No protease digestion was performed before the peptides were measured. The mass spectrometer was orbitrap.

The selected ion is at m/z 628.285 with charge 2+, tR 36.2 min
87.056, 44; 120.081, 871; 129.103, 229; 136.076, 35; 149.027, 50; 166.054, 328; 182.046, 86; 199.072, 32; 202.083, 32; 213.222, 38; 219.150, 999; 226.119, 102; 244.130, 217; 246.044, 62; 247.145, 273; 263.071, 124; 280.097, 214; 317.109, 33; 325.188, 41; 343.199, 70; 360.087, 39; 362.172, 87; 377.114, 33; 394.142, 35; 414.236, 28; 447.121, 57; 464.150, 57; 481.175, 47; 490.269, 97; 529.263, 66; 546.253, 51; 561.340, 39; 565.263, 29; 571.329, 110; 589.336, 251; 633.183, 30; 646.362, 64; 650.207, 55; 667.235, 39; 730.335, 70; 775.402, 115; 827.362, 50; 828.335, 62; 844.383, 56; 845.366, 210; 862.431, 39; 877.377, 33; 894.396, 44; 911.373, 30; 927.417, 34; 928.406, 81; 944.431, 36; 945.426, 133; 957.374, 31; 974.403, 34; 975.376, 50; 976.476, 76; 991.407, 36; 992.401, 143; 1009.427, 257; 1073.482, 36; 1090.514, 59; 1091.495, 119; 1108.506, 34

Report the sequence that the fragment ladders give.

Taking the precursor at m/z 628.285 with its charge of 2+, we get a neutral mass of 1254.555 Da.

y-ion ladder, read starting at the C-terminus, from H2O plus a proton (19.018):
y1 166.054: +147.036 = M(+15.99)
y2 280.097: +114.043 = N
y3 394.142: +114.045 = N
y4 481.175: +87.033 = S
y 667.235: +186.060 = a gap that could be W, or A + D, or E + G
y 894.396: +227.161 = a gap that could be K + V
y 1009.427: +115.031 = D
y 1108.506: +99.079 = V
Delta (MH+ - last y): 147.06 = F

b series, read from the N-terminus, starting from a proton (1.007):
b2 247.145: +246.138 = a gap that could be F + V
b3 362.172: +115.027 = D
b4 490.269: +128.097 = K
b5 589.336: +99.067 = V
b6 646.362: +57.026 = G
b7 775.402: +129.040 = E
b8 862.431: +87.029 = S
b9 976.476: +114.045 = N
b10 1090.514: +114.038 = N
From the final b ion to the whole peptide (MH+ minus water): 147.04 = M(+15.99)

For the matched peptide, FVDKVGESNNM(ox), the calculated mass is 1254.555 Da.

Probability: 0.99
Assigned peaks: Imm-N = 87.056, Imm-F = 120.081, y1 = 166.054, SN internal = 202.083, a2 = 219.150, DK internal = 244.130, b2 = 247.145, y2-NH3 = 263.071, y2 = 280.097, VDK internal = 343.199, b3 = 362.172, y3-NH3 = 377.114, y3 = 394.142, KVGE internal = 414.236, y4-NH3 = 464.150, y4 = 481.175, b4 = 490.269, a5 = 561.340, b5-H2O = 571.329, b5 = 589.336, b6 = 646.362, y6-NH3 = 650.207, y6 = 667.235, b7 = 775.402, b8 = 862.431, y8-NH3 = 877.377, y8 = 894.396, y9-CH4SO = 945.426, b9 = 976.476, y9-H2O = 991.407, y9-NH3 = 992.401, y9 = 1009.427, b10-NH3 = 1073.482, b10 = 1090.514, y10 = 1108.506